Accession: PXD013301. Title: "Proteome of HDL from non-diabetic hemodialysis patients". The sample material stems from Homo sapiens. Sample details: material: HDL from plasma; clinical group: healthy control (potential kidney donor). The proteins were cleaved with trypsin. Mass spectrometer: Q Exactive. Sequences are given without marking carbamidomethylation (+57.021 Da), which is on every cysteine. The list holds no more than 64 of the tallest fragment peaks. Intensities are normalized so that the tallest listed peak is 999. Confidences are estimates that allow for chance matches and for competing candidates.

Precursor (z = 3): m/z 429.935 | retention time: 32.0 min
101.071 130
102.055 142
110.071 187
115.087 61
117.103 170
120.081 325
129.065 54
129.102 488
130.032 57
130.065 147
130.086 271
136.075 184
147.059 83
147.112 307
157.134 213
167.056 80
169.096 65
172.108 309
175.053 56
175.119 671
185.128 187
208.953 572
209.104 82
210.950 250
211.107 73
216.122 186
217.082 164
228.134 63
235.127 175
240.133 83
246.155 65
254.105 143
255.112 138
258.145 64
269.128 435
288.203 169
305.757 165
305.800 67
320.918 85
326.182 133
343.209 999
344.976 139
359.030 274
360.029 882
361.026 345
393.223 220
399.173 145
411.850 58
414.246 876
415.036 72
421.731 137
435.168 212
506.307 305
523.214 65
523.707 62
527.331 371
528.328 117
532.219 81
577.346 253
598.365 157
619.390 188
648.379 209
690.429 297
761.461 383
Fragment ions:
- y1, 175.119
- y2, 246.155
- y3, 343.209
- y3^2, 172.108
- y4, 414.246
- y5, 527.331
- y6, 598.365
- b2, 185.128
- b4, 393.223
- b5, 506.307
- b6, 619.390
- b7, 690.429
- b8, 761.461
- y3-NH3, 326.182
- a2, 157.134
- int APA, 240.133
- imm. H, 110.071
Candidate peptides:
  LAHALLAALAPAR, very strong, 99%
Modified residues: none
Molecular formula: C59H102N18O14
Intensity explained: 40%
Bond coverage: 10 of 12
Organism: Homo sapiens
Precursor neutral mass: 1286.783 Da